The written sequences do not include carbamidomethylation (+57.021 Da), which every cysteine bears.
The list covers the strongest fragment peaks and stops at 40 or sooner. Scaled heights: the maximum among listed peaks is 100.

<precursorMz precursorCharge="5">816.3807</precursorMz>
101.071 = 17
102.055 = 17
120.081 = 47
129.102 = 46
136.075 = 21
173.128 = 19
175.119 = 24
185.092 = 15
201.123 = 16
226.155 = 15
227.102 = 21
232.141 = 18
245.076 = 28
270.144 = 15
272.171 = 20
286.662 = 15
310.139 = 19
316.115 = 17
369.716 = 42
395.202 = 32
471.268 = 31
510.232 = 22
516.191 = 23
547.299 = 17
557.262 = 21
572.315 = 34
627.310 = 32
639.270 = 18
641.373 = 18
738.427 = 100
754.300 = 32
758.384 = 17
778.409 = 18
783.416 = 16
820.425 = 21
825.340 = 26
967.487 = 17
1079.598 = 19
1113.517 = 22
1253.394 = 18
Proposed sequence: RYVQPPEMIGPMRPEQFSDEVEPAT(+79.97)PEEGEPATQR
Reliability: very weak, 30%
Close rivals: RYVQPPEMIGPMRPEQFS(+79.97)DEVEPATPEEGEPATQR [very weak, 25%]; anything else [weak, 45%]
Localization is not certain.
Annotated peaks, taking the likeliest candidate:
101.071 → imm(Q)
102.055 → imm(E)
120.081 → imm(F)
136.075 → imm(Y)
175.119 → y1
270.144 → internal PAT
286.662 → y5++
316.115 → internal EEG
547.299 → b4
557.262 → y10++
572.315 → y5
758.384 → y7
1113.517 → y10

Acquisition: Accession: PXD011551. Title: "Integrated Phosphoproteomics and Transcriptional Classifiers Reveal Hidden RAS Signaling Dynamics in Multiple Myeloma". Sample species: Homo sapiens. Phosphoproteomics of human multiple myeloma cell lines to study RAS-related signaling. Here two lines, MM.1S and AMO-1, are profiled in three biological replicates each, label-free. Recorded for this sample: health: multiple myeloma; strain: AMO-1; extract: phosphopeptide enrichment (Fe3+-IMAC). Protein digestion was performed with trypsin. Acquisition details: instrument Q Exactive Plus, fragmentation HCD.